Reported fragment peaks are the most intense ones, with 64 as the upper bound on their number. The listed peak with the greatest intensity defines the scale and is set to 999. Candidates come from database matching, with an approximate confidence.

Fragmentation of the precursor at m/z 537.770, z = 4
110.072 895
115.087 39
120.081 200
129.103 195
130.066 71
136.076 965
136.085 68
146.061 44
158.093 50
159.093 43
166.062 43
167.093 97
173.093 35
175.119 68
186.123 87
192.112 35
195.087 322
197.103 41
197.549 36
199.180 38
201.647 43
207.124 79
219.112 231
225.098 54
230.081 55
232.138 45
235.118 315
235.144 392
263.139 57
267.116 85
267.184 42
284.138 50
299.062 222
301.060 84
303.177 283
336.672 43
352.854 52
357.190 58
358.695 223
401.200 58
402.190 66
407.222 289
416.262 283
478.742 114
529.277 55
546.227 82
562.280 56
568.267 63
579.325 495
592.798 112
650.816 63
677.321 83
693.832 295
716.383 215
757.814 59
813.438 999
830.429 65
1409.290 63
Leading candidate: HGGKPWVSDFSHPHYLAGR [99%]
Mods: none; Formula: C99H138N30O25; Calculated monoisotopic mass: 2147.0449 Da; Backbone bonds with an ion: 10 of 18; Taxon: Homo sapiens; Measured neutral mass: 2147.051 Da; Order taken from the database: H1-G2, G3-V7, S8-D9, F10-H12
Labelled peaks: 175.119 = y1, 232.138 = y2, 303.177 = y3, 416.262 = y4, 579.325 = y5, 716.383 = y6, 358.695 = y6(2+), 813.438 = y7, 407.222 = y7(2+), 592.798 = y10(2+), 693.832 = y12(2+), 195.087 = b2, 158.093 = y1-17, 167.093 = a2, 186.123 = internal GK, 197.103 = internal SH-28, 207.124 = internal HP-28, 225.098 = internal SH, 235.118 = internal HP, 284.138 = internal PW, 110.072 = imm H, 120.081 = imm F, 136.076 = imm Y, 159.093 = imm W

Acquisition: The origin of the sample is Homo sapiens. Method used for fragmentation: HCD.